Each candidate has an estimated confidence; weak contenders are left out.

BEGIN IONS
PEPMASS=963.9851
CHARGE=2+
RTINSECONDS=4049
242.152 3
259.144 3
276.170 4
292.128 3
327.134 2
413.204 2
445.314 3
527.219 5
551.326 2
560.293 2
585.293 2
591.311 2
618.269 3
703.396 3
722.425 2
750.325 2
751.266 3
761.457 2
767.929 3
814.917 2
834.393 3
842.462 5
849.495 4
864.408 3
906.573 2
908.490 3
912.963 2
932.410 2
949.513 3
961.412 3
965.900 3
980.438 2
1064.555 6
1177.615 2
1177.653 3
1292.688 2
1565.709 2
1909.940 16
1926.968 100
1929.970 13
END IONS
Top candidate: DMFKNNIDTSPIYQLK
Chance of being right: 90%
Next best: none
Molecular formula: C86H135N21O27S
Monoisotopic mass: 1925.9557 Da
Bond coverage: 5 of 15
Organism: Flavobacterium johnsoniae
Stretches of unproven order: D1-N6, D8-S10, P11-I12, Y13-Q14, L15-K16
Ion assignments: 551.33: y4; 761.46: y6; 1064.56: y9; 1177.65: y10; 750.33: b6; 834.39: b14(2+); 618.27: b5-H2O; 961.41: b8-NH3; 1926.97: p

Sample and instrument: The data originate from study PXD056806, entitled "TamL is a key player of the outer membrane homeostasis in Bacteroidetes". The sample is from Flavobacterium johnsoniae. Recorded for this sample: medium: CYE medium. Protease: trypsin. Mass spectrometer used: timsTOF Pro.